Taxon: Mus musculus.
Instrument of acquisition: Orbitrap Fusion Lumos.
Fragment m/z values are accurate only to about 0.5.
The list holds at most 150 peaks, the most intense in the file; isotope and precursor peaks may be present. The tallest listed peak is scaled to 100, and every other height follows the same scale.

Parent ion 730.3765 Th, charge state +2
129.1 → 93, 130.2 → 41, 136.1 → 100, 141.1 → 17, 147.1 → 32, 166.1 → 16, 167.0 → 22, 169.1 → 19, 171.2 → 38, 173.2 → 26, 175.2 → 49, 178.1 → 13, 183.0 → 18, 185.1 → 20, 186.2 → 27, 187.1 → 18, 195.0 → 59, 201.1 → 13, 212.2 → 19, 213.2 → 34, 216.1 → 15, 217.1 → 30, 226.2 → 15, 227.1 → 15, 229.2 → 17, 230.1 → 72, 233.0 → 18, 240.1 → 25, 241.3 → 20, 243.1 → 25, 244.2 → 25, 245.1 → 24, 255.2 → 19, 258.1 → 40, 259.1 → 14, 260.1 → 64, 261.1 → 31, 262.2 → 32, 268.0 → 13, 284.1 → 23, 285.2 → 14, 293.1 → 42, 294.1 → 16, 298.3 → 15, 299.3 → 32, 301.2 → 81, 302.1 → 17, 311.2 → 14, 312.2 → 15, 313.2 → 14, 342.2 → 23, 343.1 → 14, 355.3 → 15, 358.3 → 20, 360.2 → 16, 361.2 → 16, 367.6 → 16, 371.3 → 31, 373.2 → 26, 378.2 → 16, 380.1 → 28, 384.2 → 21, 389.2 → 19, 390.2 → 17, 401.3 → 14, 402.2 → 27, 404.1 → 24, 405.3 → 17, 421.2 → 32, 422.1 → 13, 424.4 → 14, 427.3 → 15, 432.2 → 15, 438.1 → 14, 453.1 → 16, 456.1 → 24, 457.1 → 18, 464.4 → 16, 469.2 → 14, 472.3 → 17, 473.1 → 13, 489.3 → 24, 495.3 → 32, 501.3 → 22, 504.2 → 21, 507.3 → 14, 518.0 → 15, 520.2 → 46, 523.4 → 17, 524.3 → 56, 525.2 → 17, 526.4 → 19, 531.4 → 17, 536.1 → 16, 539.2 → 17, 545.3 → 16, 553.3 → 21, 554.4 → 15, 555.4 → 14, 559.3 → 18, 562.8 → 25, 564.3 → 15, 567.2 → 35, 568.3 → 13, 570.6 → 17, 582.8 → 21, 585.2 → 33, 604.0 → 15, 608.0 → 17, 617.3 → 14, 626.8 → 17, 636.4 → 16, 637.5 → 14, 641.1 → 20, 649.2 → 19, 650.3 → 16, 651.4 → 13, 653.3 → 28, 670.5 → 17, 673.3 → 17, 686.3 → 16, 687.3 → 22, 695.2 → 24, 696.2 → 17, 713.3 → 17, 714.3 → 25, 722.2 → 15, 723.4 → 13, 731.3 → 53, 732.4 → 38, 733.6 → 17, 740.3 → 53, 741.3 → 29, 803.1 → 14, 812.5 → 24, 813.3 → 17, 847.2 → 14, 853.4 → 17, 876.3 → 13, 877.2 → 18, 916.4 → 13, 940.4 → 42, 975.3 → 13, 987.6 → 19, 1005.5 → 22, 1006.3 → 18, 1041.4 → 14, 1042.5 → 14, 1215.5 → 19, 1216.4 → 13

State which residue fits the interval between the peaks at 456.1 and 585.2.
The difference is 129.1, which corresponds to glutamate (E), residue mass 129.0.

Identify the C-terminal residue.
Residue: lysine (K).

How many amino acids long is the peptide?
11 residues long.

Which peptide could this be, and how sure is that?
EKYVLLEEKT(+79.97)K 98%

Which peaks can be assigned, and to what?
136.1 = imm(Y); 129.1 = y1-H2O; 230.1 = a2 or y2-H3PO4; 520.2 = b4; 940.4 = y7; 258.1 = b2; 585.2 = y4; 147.1 = y1; 421.2 = b3; 240.1 = b2-H2O; 714.3 = y5; 456.1 = y3; 404.1 = b3-NH3

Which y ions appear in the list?
y1, y3, y4, y5 and y7.